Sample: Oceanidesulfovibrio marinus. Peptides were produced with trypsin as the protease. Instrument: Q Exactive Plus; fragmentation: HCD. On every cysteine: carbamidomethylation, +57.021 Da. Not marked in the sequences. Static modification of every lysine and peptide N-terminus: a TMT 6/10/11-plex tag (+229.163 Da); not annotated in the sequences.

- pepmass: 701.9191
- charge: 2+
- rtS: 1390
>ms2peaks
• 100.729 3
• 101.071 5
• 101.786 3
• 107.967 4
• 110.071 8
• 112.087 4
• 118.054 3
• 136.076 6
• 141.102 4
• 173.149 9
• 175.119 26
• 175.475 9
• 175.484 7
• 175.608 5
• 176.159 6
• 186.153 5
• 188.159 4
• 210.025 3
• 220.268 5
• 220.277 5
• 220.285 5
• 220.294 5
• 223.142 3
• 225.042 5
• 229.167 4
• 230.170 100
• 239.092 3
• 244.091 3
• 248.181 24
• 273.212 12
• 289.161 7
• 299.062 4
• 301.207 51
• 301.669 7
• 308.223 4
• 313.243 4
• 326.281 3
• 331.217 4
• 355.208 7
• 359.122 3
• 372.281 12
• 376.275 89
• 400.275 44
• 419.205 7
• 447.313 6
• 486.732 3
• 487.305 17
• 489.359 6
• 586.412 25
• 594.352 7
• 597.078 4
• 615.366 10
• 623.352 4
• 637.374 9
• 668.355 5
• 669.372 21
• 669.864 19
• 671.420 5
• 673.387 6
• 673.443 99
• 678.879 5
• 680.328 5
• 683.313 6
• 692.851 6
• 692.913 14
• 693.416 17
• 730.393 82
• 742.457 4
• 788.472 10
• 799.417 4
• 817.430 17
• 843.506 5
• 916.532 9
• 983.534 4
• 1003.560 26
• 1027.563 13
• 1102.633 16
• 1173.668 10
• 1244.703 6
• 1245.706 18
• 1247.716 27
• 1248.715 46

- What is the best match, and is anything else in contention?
  AVSQDSPIK [0.99]

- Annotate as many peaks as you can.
  230.170: whole tag
673.443: y4
376.275: y1
730.393: b5
301.207: b1
400.275: b2
1003.560: y7
586.412: y3
693.416: parent-18^2 isotope
487.305: b3
817.430: b6
1102.633: y8
692.913: parent-18^2
1027.563: b8
273.212: a1
372.281: a2
788.472: y5
615.366: b4
916.532: y6
489.359: y2
101.071: immonium Q
799.417: b6-18
244.091: QD internal

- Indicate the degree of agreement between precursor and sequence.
  Calc. m/z 701.9189, error +0.2 ppm.

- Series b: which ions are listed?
  b1, b2, b3, b4, b5, b6 and b8.

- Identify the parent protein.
  Tetratricopeptide repeat-containing protein (E8L03_15715, A0ABX6NJ99), residues 325 to 333 (not unique: other genes encoding it, 1).

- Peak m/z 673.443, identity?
  The annotation at m/z 673.443 is y4, which stands for the last 4 residues (SPIK), charge 1+.